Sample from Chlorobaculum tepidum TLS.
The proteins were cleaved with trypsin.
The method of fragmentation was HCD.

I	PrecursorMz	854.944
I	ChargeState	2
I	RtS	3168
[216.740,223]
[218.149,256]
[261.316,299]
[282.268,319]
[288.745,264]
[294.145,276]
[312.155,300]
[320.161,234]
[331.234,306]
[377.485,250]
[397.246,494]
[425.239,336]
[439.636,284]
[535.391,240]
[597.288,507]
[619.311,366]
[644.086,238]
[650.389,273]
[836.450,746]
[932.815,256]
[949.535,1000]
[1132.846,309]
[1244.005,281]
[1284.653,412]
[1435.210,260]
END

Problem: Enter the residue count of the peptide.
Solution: Peptide length = 16 residues.

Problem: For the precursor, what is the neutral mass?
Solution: Evaluating 2 × (m/z − 1.00728) gives 1707.873 Da.

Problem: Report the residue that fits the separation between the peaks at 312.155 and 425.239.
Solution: It works out to 113.084, which fits leucine or isoleucine (L/I) (residue mass 113.084).

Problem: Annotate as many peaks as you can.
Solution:
ion	m/z
y2 +AK	218.149
y3 +L	331.234
y6 +YGV	650.389
y8 +GE	836.450
y9 +L	949.535
y12 +DGY	1284.653
b3 +(-17.03)-QSI	312.155
b4 +I	425.239
b6 +DG	597.288
b3-18	294.145
a4	397.246
int YGV	320.161

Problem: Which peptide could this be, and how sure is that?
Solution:
#1 (-17.03)-QSIIDGYLGEYGVLAK, 99%

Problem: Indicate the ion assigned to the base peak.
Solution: The peak at m/z 949.535 belongs to y9, i.e. the last 9 residues (LGEYGVLAK), charge 1+.

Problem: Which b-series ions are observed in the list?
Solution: b3, b4 and b6.

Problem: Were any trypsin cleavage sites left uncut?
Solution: No site was missed.

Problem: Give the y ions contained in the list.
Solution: y2, y3, y6, y8, y9 and y12.